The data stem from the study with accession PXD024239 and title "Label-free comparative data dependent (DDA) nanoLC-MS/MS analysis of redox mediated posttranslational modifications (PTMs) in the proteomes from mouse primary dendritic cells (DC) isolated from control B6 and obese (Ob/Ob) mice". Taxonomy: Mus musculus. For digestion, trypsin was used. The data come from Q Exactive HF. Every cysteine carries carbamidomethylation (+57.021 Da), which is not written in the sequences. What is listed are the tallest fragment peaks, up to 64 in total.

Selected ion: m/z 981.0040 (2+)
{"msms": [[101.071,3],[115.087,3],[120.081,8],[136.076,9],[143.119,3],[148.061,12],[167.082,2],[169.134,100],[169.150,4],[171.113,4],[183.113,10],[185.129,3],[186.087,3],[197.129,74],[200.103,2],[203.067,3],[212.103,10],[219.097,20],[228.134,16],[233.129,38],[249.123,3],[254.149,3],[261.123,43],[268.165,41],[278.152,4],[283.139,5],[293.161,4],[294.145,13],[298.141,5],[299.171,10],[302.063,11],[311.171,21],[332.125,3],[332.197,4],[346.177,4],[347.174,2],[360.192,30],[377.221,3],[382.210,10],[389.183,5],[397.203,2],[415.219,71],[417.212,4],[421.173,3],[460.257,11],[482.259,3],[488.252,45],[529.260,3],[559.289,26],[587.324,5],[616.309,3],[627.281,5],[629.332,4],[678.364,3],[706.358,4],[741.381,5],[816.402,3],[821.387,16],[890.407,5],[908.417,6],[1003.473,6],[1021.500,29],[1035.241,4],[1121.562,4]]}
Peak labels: 101.071 (a2), 120.081 (immonium F), 136.076 (immonium Y), 148.061 (y1), 219.097 (y2), 228.134 (b3), 268.165 (AVP internal), 283.139 (ANP internal), 299.171 (VQA internal), 311.171 (NPV internal), 347.174 (QAF internal), 360.192 (VPY internal), 382.210 (ANPV internal), 397.203 (y4-H2O), 415.219 (y4), 421.173 (AFDS internal), 460.257 (a5), 488.252 (b5), 529.260 (y5), 559.289 (PYVQA internal), 587.324 (b6), 706.358 (PYVQAF internal)
Hits:
- GAVPYVQAFDSLLANPVAE	65%